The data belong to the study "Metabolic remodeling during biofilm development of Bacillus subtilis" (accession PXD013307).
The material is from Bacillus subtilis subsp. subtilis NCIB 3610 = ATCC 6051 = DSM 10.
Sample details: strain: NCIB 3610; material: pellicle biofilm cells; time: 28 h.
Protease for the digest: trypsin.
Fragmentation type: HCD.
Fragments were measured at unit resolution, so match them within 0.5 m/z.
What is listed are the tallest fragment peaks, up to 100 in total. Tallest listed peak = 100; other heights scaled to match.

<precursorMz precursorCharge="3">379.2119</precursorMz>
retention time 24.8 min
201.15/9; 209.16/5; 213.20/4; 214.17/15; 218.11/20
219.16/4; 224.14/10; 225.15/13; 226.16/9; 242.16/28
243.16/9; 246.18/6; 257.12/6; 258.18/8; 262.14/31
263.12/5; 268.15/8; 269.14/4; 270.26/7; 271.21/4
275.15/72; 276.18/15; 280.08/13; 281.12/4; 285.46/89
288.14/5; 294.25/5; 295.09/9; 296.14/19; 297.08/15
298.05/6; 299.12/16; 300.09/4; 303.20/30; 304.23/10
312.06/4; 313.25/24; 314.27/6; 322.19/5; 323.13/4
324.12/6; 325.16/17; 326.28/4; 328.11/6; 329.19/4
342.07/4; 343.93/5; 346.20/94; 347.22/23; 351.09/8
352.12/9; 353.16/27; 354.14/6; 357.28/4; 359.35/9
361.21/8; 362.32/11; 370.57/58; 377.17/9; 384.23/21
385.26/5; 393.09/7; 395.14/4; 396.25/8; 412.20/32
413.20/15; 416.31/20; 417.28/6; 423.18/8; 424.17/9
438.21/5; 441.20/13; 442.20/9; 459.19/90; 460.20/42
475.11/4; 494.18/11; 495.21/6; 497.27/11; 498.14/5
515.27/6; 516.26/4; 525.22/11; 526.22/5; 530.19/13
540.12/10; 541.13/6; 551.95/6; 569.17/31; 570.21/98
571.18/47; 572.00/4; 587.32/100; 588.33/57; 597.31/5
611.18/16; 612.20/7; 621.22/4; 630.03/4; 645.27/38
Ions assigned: 262.14 (y2+ +SR); 377.17 (y3+ +D); 540.12 (y4+ +Y); 611.18 (y5+ +A); 214.17 (b2+ +RG); 313.25 (b3+ +V); 525.22 (b5+ +VI); 296.14 (b3-NH3+); 412.20 (b4+ or y7++); 526.22 (b5+ isotope); 612.20 (y5+ isotope)
Peptide call: RGVVIAYDSR
Confidence in the match: probable
Other candidates: -
Formula: C49H82N16O15; Calculated mass: 1134.6146 Da; Backbone bonds with an ion: 6 of 9; Taxon: Bacillus subtilis; Precursor neutral mass: 1134.614 Da; Residues whose order the peaks leave open: R1-G2, V4-I5, S9-R10